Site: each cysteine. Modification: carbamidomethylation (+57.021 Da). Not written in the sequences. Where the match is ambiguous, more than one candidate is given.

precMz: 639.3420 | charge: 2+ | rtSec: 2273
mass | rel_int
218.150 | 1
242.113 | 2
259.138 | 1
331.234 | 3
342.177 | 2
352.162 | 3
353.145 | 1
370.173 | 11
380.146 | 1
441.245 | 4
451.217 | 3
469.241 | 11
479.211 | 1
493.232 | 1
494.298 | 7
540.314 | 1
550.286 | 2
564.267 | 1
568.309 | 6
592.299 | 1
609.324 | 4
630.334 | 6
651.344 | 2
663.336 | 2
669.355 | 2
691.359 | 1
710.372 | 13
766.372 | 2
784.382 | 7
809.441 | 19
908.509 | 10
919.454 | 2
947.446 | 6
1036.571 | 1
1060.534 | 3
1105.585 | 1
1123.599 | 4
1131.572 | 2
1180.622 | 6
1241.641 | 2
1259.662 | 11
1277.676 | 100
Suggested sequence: PGSQVVTDYLAK (0.99)
Elemental formula: C57H92N14O19
Error: +2.4 ppm
Matched intensity: 92%
Backbone bonds with an ion: 11 of 11
From protein: Aconitate hydratase (acnA, A0A0H3CE29)
Species: Caulobacter vibrioides
Precursor neutral mass: 1276.669 Da
Order taken from the database: none
Ion assignments:
1277.676: precursor
809.441: y7
710.372: y6
469.241: b5
370.173: b4
908.509: y8
494.298: y4
784.382: b8
1180.622: y11
568.309: b6
947.446: b9
630.334: precursor-H2O²⁺
1123.599: y10
441.245: a5
609.324: y5
352.162: b4-H2O
1060.534: b10
331.234: y3
766.372: b8-H2O
1131.572: b11
919.454: a9
242.113: b3
342.177: a4
651.344: b7-H2O
669.355: b7
380.146: internal TDY
218.150: y2
592.299: y5-NH3
493.232: internal TDYL
479.211: internal VTDY
1036.571: y9
353.145: b4-NH3
1105.585: y10-H2O
540.314: a6

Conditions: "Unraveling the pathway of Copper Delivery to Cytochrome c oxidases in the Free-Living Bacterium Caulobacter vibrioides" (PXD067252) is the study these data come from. Species of origin: Caulobacter vibrioides NA1000. Sample details: strain: NA1000; material: whole cells. Proteins were proteolysed with trypsin. These spectra were measured on timsTOF Pro.